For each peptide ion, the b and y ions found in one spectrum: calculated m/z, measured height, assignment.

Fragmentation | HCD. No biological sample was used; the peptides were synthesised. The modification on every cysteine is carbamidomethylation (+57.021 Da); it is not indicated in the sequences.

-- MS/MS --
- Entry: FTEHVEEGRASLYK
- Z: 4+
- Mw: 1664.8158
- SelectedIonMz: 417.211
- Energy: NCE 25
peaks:
147.1128 8 "y1"
249.1234 2 "b2"
258.1161 2 "b4^2+"
310.1761 2 "y2"
384.5400 2 "y10^3+"
397.7296 11 "y7^2+"
430.2263 30 "y11^3+"
462.2509 5 "y8^2+"
473.2405 18 "y12^3+"
506.9231 100 "y13^3+"
515.2249 3 "b4"
526.7722 17 "y9^2+"
576.3064 19 "y10^2+"
622.2888 4 "b11^2+"
644.8359 20 "y11^2+"
678.8307 4 "b12^2+"

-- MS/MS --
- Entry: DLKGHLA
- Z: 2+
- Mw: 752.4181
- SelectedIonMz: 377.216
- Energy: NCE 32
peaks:
203.1390 26 "y2"
229.1183 10 "b2"
263.1608 11 "y5^2+"
276.1505 27 "b5^2+"
319.7029 24 "y6^2+"
340.1979 29 "y3"
397.2194 41 "y4"
414.2347 11 "b4"
525.3143 96 "y5"
551.2936 100 "b5"
638.3984 4 "y6"

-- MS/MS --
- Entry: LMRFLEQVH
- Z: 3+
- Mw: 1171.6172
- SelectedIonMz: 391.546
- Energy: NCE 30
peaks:
156.0768 100 "y1"
201.1201 2 "b3^2+"
255.1452 16 "y2"
383.2037 3 "y3"
401.2329 10 "b3"
464.7536 13 "y7^2+"
512.2463 9 "y4"
530.2739 49 "y8^2+"
548.3013 11 "b4"
661.3854 4 "b5"
772.3988 2 "y6"
790.4280 2 "b6"

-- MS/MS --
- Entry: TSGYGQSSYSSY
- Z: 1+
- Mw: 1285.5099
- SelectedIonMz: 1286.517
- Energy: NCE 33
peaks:
182.0812 22 "y1"
189.0870 27 "b2"
246.1084 50 "b3"
269.1132 28 "y2"
356.1452 44 "y3"
409.1718 65 "b4"
466.1932 54 "b5"
519.2086 31 "y4"
594.2518 100 "b6"
606.2406 15 "y5"
681.2839 54 "b7"
693.2726 18 "y6"
768.3159 33 "b8"
821.3312 12 "y7"
878.3527 38 "y8"
931.3792 21 "b9"
1018.4113 13 "b10"
1041.4160 14 "y9"

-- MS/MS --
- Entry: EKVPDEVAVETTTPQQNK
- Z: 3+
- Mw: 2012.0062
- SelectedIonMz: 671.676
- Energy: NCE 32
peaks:
147.1128 4 "y1"
195.1108 2 "y3^2+"
258.1448 15 "b2"
261.1557 8 "y2"
307.6665 20 "y5^2+"
357.2133 33 "b3"
389.2143 13 "y3"
399.2056 2 "b7^2+"
434.7242 9 "b8^2+"
517.2729 3 "y4"
569.2930 2 "b5"
614.3256 100 "y5"
698.3356 14 "b6"
715.3734 35 "y6"
797.4039 16 "b7"
816.4210 28 "y7"
868.4411 31 "b8"
917.4687 40 "y8"
967.5095 9 "b9"
1046.5112 24 "y9"
1096.5521 8 "b10"
1145.5797 4 "y10"

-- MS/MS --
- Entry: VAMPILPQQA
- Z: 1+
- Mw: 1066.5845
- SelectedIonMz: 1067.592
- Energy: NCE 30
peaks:
171.1128 2 "b2"
218.1135 18 "y2"
302.1533 4 "b3"
346.1721 6 "y3"
399.2061 7 "b4"
443.2249 100 "y4"
512.2901 11 "b5"
556.3090 19 "y5"
625.3742 10 "b6"
766.4457 10 "y7"
897.4863 3 "y8"

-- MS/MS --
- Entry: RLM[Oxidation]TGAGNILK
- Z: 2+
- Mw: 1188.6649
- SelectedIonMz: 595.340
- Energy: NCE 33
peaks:
147.1128 39 "y1"
260.1969 38 "y2"
288.1521 1 "b5^2+"
323.6707 4 "b6^2+"
352.1814 2 "b7^2+"
373.2809 2 "y3"
409.2029 5 "b8^2+"
417.2278 3 "b3"
465.7449 11 "b9^2+"
522.2869 1 "b10^2+"
575.2970 5 "b5"
646.3341 14 "b6"
672.4039 3 "y7"
703.3556 19 "b7"
817.3985 100 "b8"
930.4825 48 "b9"
1043.5667 16 "b10"

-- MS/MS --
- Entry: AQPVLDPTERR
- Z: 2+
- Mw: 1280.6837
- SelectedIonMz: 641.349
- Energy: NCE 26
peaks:
329.6852 40 "y5^2+"
541.8013 80 "y9^2+"
624.3351 40 "b6"
658.3631 100 "y5"

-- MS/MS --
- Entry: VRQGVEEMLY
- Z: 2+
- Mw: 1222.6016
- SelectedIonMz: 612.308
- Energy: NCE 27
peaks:
182.0812 41 "y1"
256.1768 2 "b2"
295.1652 22 "y2"
335.1876 1 "b6^2+"
399.7089 23 "b7^2+"
426.2057 1 "y3"
465.2291 18 "b8^2+"
521.7711 8 "b9^2+"
540.3253 7 "b5"
669.3679 9 "b6"
798.4105 56 "b7"
929.4509 100 "b8"
1042.5350 40 "b9"